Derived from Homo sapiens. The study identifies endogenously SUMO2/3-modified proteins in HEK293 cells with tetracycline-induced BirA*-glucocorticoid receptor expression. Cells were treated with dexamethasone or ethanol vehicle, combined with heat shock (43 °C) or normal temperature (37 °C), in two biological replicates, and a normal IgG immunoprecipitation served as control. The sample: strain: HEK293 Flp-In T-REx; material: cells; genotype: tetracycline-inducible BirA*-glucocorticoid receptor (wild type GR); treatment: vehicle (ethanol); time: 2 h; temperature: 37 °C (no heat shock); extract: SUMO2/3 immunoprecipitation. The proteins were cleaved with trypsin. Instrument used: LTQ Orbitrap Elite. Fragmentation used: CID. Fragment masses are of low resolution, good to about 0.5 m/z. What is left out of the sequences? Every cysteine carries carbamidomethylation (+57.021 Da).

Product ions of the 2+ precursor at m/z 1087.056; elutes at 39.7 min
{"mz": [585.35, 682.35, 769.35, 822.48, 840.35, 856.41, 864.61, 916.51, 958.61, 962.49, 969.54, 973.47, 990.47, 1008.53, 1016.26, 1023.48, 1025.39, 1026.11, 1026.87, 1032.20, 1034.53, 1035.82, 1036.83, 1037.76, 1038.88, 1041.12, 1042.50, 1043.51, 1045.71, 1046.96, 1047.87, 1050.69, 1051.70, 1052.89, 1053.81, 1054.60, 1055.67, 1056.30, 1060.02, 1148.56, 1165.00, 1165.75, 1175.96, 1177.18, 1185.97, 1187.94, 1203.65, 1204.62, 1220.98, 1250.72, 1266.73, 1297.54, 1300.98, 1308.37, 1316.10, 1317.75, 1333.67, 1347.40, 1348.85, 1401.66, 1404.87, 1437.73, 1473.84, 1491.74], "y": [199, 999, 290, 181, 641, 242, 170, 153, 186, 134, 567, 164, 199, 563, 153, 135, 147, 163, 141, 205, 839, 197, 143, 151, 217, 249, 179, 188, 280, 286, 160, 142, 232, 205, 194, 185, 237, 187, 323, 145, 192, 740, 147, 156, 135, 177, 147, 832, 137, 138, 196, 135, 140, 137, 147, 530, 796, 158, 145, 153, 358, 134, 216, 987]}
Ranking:
1) ILDPNTGEPAPVLSSPPPADVS (90%)
Chemical formula: C96H153N23O34; Calculated monoisotopic mass: 2172.0950 Da; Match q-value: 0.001; Protein match: Ran GTPase-activating protein 1 (RANGAP1, P46060); Position in protein: 414-435; Observed mass: 2172.097 Da
What each peak is: 682.35 (y7) | 1491.74 (b15) | 1204.62 (b12) | 1333.67 (y14) | 1165.75 (y12) | 840.35 (b8) | 969.54 (y10) | 1008.53 (b10) | 1317.75 (b13) | 1404.87 (b14) | 769.35 (y8) | 856.41 (y9) | 1473.84 (b15-H2O) | 585.35 (y6) | 990.47 (b10-H2O) | 822.48 (b8-H2O)